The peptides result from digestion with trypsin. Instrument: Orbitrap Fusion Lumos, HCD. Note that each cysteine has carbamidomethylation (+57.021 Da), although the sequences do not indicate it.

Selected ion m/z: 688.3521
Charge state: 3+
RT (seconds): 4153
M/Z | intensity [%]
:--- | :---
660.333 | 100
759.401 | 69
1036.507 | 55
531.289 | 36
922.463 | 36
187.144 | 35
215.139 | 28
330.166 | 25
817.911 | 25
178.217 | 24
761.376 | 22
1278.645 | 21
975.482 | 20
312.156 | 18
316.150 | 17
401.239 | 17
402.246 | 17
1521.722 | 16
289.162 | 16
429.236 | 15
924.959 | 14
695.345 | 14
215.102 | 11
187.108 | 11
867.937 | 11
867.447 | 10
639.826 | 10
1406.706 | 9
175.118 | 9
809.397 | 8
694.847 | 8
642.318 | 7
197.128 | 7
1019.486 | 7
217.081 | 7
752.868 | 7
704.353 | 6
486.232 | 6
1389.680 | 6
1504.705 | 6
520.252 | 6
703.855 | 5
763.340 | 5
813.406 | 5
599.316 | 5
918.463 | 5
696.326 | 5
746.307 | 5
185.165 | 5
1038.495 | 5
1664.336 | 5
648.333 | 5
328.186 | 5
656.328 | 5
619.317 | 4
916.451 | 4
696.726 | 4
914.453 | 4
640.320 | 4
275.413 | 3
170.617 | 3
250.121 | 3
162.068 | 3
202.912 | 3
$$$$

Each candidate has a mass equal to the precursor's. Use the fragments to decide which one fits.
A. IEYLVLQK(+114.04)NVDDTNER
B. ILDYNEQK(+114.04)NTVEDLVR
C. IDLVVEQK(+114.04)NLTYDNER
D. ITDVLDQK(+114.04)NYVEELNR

D, that is, ITDVLDQK(+114.04)NYVEELNR. b and y ion matches: 2 for A, 3 for B, 2 for C and 21 for D.

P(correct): 99%
Ions assigned:
* 660.33 = y5
* 759.40 = y6
* 1036.51 = y8
* 531.29 = y4
* 922.46 = y7
* 187.14 = a2
* 215.14 = b2
* 330.17 = b3
* 817.91 = y12++
* 761.38 = y11++
* 1278.65 = y9
* 975.48 = y15++
* 312.16 = b3-H2O
* 316.15 = TDV internal
* 401.24 = a4
* 402.25 = y3
* 1521.72 = y11
* 289.16 = y2
* 429.24 = b4
* 924.96 = y14++
* 695.35 = y10-NH3++
* 215.10 = DV internal
* 187.11 = DV-CO internal
* 867.45 = y13++
* 639.83 = y9++
* 1406.71 = y10
* 175.12 = y1
* 809.40 = y12-NH3++
* 694.85 = y10-H2O++
* 642.32 = y5-H2O
* 197.13 = b2-H2O
* 1019.49 = y8-NH3
* 217.08 = TD internal
* 704.35 = y10++ isotope
* 486.23 = DQK(+114.04) internal
* 1389.68 = y10-NH3
* 1504.71 = y11-NH3
* 520.25 = K(+114.04)NY internal
* 703.86 = y10++
* 599.32 = LDQK(+114.04) internal
* 328.19 = DVL internal
* 619.32 = K(+114.04)NYV internal
* 916.45 = y14-NH3++